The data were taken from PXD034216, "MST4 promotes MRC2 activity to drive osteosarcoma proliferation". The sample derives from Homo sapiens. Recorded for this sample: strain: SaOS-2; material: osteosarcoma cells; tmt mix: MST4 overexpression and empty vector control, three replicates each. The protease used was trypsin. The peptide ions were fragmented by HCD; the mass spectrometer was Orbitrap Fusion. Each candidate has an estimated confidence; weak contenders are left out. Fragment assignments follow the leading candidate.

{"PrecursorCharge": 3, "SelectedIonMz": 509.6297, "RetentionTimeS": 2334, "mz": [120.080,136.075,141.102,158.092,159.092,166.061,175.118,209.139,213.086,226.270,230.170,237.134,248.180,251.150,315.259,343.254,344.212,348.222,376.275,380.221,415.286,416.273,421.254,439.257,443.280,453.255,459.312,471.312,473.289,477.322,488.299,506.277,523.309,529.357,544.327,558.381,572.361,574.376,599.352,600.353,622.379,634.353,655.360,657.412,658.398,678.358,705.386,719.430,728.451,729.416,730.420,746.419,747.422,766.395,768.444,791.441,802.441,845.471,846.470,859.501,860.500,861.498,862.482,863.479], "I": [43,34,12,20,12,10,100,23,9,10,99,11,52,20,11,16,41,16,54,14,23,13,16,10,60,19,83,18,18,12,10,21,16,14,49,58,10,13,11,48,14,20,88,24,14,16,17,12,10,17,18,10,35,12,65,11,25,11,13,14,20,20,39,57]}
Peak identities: [(376.275, "y1"), (523.309, "y2"), (622.379, "y3"), (380.221, "y4++"), (344.212, "b1"), (443.280, "b2"), (655.360, "b4"), (768.444, "b5"), (453.255, "b6++"), (459.312, "y2-CH4SO"), (558.381, "y3-CH4SO"), (348.222, "y4-CH4SO++"), (415.286, "a2"), (488.299, "precursor-CH4SO+++"), (230.170, "intact tag")]
Candidate: [+229.1629]-NVPN[+0.9840]LHVM[+15.9949]K[+229.1629], probability 98%
Theoretical neutral mass: 1525.8692 Da; Matched intensity: 39%; Bonds covered: 7 of 8; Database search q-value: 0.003; Stretches of unproven order: P3-N4